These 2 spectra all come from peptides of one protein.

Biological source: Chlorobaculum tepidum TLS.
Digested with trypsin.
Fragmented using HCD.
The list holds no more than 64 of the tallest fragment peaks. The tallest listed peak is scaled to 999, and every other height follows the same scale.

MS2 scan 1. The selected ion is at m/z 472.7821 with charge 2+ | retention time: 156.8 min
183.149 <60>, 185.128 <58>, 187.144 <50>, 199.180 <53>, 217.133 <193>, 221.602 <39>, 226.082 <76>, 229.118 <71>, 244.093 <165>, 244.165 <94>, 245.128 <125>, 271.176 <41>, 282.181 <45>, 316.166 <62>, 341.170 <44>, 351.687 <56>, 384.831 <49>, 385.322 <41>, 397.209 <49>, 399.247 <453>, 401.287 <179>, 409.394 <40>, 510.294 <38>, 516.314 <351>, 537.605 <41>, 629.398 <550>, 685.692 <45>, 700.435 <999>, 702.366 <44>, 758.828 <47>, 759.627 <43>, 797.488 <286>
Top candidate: FPAIDILR (firm)
Fragment assignments: int(AI) 185.128 | a2 217.133 | int(ID) 229.118 | b2 245.128 | y2-NH3 271.176 | int(PAI) 282.181 | b3 316.166 | int(PAID) 397.209 | y7²⁺ 399.247 | y3 401.287 | int(PAIDI) 510.294 | y4 516.314 | y5 629.398 | y6 700.435 | y7 797.488

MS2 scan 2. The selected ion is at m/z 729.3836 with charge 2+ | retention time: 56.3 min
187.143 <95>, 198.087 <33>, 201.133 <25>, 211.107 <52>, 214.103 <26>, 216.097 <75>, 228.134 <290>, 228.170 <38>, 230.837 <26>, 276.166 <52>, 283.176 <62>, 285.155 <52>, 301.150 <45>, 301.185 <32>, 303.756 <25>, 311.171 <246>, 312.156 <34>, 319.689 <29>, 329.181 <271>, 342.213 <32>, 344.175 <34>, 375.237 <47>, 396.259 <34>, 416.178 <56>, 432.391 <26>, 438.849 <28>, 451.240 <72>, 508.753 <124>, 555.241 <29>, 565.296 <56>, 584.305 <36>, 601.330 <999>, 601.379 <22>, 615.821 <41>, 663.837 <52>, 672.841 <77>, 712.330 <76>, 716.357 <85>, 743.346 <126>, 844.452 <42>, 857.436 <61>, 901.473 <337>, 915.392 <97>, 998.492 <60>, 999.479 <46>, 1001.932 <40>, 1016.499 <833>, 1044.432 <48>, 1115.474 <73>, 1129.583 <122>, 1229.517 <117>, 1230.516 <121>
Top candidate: INTIN(deam)GKDPEVTR (firm)
Fragment assignments: int(NT-H2O) 198.087 | b2-NH3 211.107 | int(NT) 216.097 | b2 228.134 | y2 276.166 | int(N(deam)GK) 301.150 | a3 301.185 | b3-H2O 311.171 | b3-NH3 312.156 | b3 329.181 | y3 375.237 | int(N(deam)GKD) 416.178 | y8²⁺ 451.240 | y9²⁺ 508.753 | y10²⁺ 565.296 | y5-NH3 584.305 | y5 601.330 | y11²⁺ 615.821 | y12-H2O²⁺ 663.837 | y12²⁺ 672.841 | y6 716.357 | y7 844.452 | b8 857.436 | y8 901.473 | y9-H2O 998.492 | y9-NH3 999.479 | y9 1016.499 | y10 1129.583

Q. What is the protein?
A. Transcription termination factor Rho (rho, Q8KFQ8).

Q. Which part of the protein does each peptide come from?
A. INTINGKDPEVTR (130-142), FPAIDILR (366-373).

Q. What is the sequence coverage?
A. 5% (21 of 429 residues).